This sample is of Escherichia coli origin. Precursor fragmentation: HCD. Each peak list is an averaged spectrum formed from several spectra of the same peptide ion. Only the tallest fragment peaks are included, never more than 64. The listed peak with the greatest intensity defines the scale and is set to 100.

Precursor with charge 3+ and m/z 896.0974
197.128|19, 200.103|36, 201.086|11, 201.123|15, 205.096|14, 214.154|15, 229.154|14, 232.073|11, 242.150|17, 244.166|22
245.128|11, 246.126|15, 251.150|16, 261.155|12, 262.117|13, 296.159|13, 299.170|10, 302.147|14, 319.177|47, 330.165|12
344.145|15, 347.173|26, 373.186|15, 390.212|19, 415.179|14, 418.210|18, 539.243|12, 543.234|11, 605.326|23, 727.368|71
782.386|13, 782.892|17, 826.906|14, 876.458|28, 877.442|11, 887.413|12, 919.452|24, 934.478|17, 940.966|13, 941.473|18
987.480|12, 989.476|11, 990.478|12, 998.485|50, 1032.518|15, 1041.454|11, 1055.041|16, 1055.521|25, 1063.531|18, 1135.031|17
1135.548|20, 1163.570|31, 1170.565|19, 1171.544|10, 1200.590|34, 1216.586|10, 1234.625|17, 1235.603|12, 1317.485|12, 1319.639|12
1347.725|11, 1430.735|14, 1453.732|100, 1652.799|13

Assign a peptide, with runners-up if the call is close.
AAGFAC(+57.02)LN(+0.98)EVAQPGVHETLDELTSR [99%]

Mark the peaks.
1453.732,y(13)
727.368,y(13)^2
998.485,y(18)^2
319.177,a(4)
200.103,b(3)
1200.590,y(10)
876.458,y(16)^2
347.173,b(4)
605.326,y(5)
1135.548,y(20)^2 13C
390.212,a(5)
1170.565,y(21)^2
941.473,y(17)^2 13C
1063.531,y(9)
418.210,b(5)
934.478,y(8)
1135.031,y(20)^2
782.892,y(14)-NH3^2
1055.041,y(19)^2
344.145,int. N(+0.98)EV
415.179,int. N(+0.98)EVA
826.906,y(15)^2
205.096,int. GF
782.386,y(14)-H2O^2
940.966,y(17)^2
1652.799,y(15)
330.165,int. TLD
1235.603,y(22)-NH3^2
232.073,int. AC(+57.02)
245.128,y(2)-NH3
989.476,y(18)-H2O^2
299.170,int. VAQ

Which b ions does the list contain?
b3, b4 and b5.